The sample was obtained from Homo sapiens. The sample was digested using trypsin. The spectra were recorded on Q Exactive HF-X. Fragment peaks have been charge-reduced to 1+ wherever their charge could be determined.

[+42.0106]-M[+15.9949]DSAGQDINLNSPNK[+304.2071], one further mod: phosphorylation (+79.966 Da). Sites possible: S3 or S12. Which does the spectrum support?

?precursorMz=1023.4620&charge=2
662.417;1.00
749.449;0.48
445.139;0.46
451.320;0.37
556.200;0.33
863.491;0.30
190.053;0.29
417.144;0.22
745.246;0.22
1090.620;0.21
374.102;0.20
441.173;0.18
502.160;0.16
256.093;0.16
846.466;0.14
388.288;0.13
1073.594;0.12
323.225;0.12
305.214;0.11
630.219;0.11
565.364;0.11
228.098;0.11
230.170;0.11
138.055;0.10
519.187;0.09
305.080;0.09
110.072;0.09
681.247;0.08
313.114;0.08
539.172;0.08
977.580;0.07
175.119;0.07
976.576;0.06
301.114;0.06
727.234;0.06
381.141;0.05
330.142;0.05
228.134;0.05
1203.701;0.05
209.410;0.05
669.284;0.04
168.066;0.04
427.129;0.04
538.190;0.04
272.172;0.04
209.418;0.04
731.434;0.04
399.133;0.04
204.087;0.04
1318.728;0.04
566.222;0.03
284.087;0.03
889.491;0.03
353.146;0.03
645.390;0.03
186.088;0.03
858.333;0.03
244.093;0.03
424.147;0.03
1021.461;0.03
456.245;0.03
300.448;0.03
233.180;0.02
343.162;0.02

Placement on S3 fits y_4 at 749.449, y_5 at 863.491 and y_7 at 1090.620; placement on S12 does not. [+42.0106]-M[+15.9949]DS[+79.9663]AGQDINLNSPNK[+304.2071], modified at S3.

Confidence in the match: 99%
Labelled peaks:
m/z 451.320: y_1
m/z 565.364: y_2
m/z 662.417: y_3
m/z 749.449: y_4
m/z 863.491: y_5
m/z 976.576: y_6
m/z 1090.620: y_7
m/z 1203.701: y_8
m/z 1318.728: y_9
m/z 190.053: b_1
m/z 305.080: b_2
m/z 645.390: y_3-NH3
m/z 731.434: y_4-H2O
m/z 846.466: y_5-NH3
m/z 1073.594: y_7-NH3
m/z 374.102: b_3-H3PO4
m/z 445.139: b_4-H3PO4
m/z 502.160: b_5-H3PO4
m/z 630.219: b_6-H3PO4
m/z 745.246: b_7-H3PO4
m/z 858.333: b_8-H3PO4
m/z 186.088: internal-GQ
m/z 228.134: internal-IN
m/z 244.093: internal-QD
m/z 301.114: internal-GQD
m/z 343.162: internal-DIN
m/z 456.245: internal-DINL
m/z 305.214: tag ion
m/z 977.580: y_6 isotope